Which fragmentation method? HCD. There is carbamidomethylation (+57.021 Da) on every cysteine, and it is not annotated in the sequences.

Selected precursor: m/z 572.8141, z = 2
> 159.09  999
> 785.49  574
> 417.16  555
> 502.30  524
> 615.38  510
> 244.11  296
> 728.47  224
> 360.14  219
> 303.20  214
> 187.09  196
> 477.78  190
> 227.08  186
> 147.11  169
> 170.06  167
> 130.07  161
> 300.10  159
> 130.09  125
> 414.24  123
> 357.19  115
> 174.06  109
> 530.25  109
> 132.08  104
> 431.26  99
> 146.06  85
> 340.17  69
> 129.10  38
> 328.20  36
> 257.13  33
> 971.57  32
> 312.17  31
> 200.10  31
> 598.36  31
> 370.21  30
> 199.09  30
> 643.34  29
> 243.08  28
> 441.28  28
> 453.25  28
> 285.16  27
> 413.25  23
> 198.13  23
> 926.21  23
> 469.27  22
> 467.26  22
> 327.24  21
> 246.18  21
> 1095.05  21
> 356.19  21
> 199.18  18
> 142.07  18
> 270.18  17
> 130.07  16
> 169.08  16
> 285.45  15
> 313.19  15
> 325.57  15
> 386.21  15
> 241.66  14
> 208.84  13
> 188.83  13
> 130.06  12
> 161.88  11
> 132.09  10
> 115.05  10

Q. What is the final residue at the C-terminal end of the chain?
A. The residue is lysine (K).

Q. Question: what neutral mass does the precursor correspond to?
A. 1143.614 Da, which is the difference m/z − 1.00728 multiplied by 2.

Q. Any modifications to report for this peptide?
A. Yes. On the peptide: acetylation on the N-terminus.

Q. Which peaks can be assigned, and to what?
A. 129.10 (y1-H2O) | 130.09 (y1-NH3) | 146.06 (a1) | 147.11 (y1) | 159.09 (imm. W) | 174.06 (b1) | 200.10 (int. AQ) | 244.11 (int. WG) | 246.18 (y2) | 257.13 (int. AQG) | 285.16 (int. QGV) | 303.20 (y3) | 313.19 (int. IAQ) | 356.19 (int. AQGV) | 357.19 (int. WGL) | 360.14 (b2) | 370.21 (int. IAQG) | 413.25 (y4-H2O) | 414.24 (y4-NH3) | 417.16 (b3) | 431.26 (y4) | 477.78 (y9-NH3++) | 502.30 (y5) | 530.25 (b4) | 598.36 (y6-NH3) | 615.38 (y6) | 728.47 (y7) | 785.49 (y8) | 971.57 (y9)

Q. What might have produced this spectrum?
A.
1. [Acetyl]-MWGLIAQGVK: secure

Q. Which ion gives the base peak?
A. m/z 159.09, ion imm. W, the immonium ion of tryptophan.